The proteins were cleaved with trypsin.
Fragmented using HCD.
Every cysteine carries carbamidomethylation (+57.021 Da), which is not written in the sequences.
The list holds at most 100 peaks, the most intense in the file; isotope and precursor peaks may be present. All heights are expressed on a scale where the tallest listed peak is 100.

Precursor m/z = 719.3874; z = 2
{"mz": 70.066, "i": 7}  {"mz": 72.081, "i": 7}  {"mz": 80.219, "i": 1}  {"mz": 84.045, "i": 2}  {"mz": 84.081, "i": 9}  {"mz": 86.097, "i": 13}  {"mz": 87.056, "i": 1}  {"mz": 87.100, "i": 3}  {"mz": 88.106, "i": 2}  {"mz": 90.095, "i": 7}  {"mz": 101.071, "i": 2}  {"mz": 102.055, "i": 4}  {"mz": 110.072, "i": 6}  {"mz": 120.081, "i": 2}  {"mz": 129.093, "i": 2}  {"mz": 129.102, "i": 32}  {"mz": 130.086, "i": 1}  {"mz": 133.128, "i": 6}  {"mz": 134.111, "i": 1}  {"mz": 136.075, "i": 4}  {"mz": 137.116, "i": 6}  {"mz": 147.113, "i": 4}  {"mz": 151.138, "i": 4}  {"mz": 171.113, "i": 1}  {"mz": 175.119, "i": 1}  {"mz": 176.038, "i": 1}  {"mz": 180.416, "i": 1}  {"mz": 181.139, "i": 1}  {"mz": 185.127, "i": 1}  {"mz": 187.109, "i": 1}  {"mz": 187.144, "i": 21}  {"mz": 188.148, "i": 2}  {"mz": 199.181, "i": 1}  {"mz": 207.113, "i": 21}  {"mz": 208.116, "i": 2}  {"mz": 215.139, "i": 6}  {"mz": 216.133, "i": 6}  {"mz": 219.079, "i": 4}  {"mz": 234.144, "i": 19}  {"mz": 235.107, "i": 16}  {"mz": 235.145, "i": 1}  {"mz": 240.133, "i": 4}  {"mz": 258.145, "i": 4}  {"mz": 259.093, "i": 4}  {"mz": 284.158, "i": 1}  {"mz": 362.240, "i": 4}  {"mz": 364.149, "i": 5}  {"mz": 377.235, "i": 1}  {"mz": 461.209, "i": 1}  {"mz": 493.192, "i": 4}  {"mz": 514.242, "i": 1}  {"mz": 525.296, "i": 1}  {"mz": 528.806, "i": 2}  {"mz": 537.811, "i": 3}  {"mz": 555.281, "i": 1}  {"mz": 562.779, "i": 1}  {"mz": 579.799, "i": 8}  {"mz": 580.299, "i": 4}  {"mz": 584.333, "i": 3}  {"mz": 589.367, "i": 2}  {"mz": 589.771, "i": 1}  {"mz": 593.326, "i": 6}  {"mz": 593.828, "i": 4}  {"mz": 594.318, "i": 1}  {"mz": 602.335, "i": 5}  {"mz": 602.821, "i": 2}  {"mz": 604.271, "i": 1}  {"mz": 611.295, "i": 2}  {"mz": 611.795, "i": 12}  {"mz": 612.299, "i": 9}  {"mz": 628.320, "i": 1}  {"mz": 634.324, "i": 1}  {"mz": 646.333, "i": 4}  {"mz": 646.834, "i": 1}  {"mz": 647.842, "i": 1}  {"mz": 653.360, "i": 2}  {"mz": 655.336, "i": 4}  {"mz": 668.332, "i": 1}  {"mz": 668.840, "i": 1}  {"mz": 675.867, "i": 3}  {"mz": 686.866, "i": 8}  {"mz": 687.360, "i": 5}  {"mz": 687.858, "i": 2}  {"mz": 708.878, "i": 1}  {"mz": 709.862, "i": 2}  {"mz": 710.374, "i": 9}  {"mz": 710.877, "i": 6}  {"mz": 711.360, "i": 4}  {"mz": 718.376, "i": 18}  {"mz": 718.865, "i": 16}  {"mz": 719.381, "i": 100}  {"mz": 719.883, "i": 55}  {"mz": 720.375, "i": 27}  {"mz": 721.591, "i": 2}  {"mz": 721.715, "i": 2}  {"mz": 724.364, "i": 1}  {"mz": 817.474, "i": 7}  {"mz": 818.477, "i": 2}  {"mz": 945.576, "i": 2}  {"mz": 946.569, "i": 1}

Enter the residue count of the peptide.
Length: 12 residues.

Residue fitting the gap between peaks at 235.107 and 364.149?
The gap amounts to 129.042; the matching residue is glutamate (E) at residue mass 129.043.

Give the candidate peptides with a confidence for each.
- SFEEKVENLKSK	0.90

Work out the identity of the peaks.
719.381 is parent^2, 719.883 is parent^2 iso1, 129.102 is y1-H2O, 207.113 is a2, 234.144 is y2, 235.107 is b2, 86.097 is L/I immonium, 84.081 is K-NH3 immonium, 710.374 is parent-H2O^2, 817.474 is y7, 72.081 is V immonium, 593.326 is y10-H2O^2, 710.877 is parent-H2O^2 iso1, 216.133 is y2-H2O, 602.335 is y10^2, 364.149 is b3, 362.240 is y3, 593.828 is y10-H2O^2 iso1, 147.113 is y1, 493.192 is b4, 646.333 is b11^2, 102.055 is E immonium, 675.867 is y11^2, 537.811 is y9^2, 208.116 is a2 iso1, 528.806 is y9-H2O^2, 84.045 is E-H2O immonium, 589.367 is y5, 120.081 is F immonium, 818.477 is y7 iso1, 602.821 is b10^2, 945.576 is y8, 130.086 is y1-NH3, 235.145 is y2 iso1, 646.834 is b11^2 iso1, 87.056 is N immonium

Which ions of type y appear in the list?
y1, y2, y3, y5, y7, y8, y9, y10 and y11.

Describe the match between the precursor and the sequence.
The calculated m/z equals 719.3828; accordingly, the error equals +6.4 ppm.

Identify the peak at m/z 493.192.
Ion: b4. m/z: 493.192. Corresponds to the first 4 residues (SFEE), charge 1+.

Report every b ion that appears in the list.
b2, b3, b4, b10 and b11.